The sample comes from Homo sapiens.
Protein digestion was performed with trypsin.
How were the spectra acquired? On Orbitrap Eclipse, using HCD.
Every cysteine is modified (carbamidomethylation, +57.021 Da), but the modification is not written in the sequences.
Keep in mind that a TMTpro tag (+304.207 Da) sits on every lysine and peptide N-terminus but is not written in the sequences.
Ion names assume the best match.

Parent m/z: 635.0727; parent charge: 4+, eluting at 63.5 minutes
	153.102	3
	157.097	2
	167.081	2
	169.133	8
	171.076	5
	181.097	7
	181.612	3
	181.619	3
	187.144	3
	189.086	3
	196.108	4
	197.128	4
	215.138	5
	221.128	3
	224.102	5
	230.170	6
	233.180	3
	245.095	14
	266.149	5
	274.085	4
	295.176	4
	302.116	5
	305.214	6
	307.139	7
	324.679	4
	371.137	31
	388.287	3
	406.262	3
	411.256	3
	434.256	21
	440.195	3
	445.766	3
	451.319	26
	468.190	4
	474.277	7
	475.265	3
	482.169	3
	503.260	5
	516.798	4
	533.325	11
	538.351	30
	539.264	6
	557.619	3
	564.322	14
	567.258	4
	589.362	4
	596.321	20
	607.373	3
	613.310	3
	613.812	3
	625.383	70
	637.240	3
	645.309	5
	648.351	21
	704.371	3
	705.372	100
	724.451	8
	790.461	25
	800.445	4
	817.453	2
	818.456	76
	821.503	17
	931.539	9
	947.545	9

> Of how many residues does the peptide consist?
18 amino acid residues.

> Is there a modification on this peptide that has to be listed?
Yes, it is modified: oxidation on M11 and phosphorylation on S13.

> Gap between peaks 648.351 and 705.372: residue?
The gap amounts to 57.021; the matching residue is glycine (G) at residue mass 57.021.

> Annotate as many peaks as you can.
* 451.32 = y(1)
* 538.35 = y(2)
* 625.38 = y(3)
* 724.45 = y(4)
* 821.50 = y(5)
* 411.26 = y(5) 2+
* 645.31 = y(9) 2+
* 434.26 = b(1)
* 533.33 = b(2)
* 648.35 = b(3)
* 705.37 = b(4)
* 818.46 = b(5)
* 931.54 = b(6)
* 607.37 = y(3)-H2O
* 445.77 = y(6)-H3PO4 2+
* 947.55 = y(7)-H3PO4
* 474.28 = y(7)-H3PO4 2+
* 596.32 = y(9)-H3PO4 2+
* 613.31 = y(9)-CH4SO 2+
* 800.45 = b(5)-H2O
* 406.26 = a(1)
* 790.46 = a(5)
* 169.13 = int PV-CO
* 171.08 = int TS-H2O
* 187.14 = int LT-CO
* 189.09 = int TS
* 197.13 = int PV
* 215.14 = int LT
* 245.10 = int PM[+15.9949]
* 302.12 = int PM[+15.9949]G
* 305.21 = cleaved tag
* 613.81 = y(9)-CH4SO 2+ isotope

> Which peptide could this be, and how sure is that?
{"EVDGLLTSEPM[+15.9949]GS[+79.9663]PVSSK": "secure"}